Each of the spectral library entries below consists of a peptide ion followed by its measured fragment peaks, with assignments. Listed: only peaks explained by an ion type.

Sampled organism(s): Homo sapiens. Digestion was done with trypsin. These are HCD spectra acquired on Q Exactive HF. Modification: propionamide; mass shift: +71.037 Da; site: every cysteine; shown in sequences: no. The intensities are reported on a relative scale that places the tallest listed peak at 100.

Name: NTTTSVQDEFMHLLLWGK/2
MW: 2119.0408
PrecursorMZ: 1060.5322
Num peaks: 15
147.1129 29 y1
159.0911 31 immonium W
204.1341 37 y2
216.0983 67 b2
390.2075 100 y3
400.1845 22 b4-18
503.2953 53 y4
616.3794 31 y5
866.5109 21 y7
1388.7065 25 y11
1499.7573 32 y12-17
1516.7539 39 y12
1615.8264 22 y13
1617.7726 31 b14
1702.8533 31 y14
Certainty: near certain, 99%

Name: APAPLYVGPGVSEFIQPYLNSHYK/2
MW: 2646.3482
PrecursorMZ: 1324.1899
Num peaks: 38
183.1491 13 internal-PL-28
211.1439 21 internal-PL
240.1338 8 b3
282.1812 7 internal-APL
374.2086 28 internal-PLY
379.2339 11 internal-PAPL
447.2365 8 y3
450.2697 11 b5
473.2783 13 internal-PLYV
534.2685 10 y4
542.2977 14 internal-PAPLY
585.3389 17 a6
613.3380 25 b6
648.3062 16 y5
684.4094 15 a7
712.4089 28 b7
761.3904 9 y6
769.4169 14 b8
968.4856 9 y17^2
1003.4957 8 y8-18
1021.5092 80 y8
1132.5518 23 y9-17
1149.5741 14 y9
1204.6359 15 y21^2
1262.6422 14 y10
1288.6445 8 y23^2
1315.6652 23 prec-17^2
1409.7230 15 y11
1538.7522 7 y12
1625.7981 34 y13
1626.8098 41 y13+i
1724.8696 7 y14
1781.9044 7 y15
1878.9565 46 y16
1917.9602 11 y17-18
1918.9272 16 y17-17
1935.9767 100 y17
2035.0343 36 y18
Certainty: near certain, 99%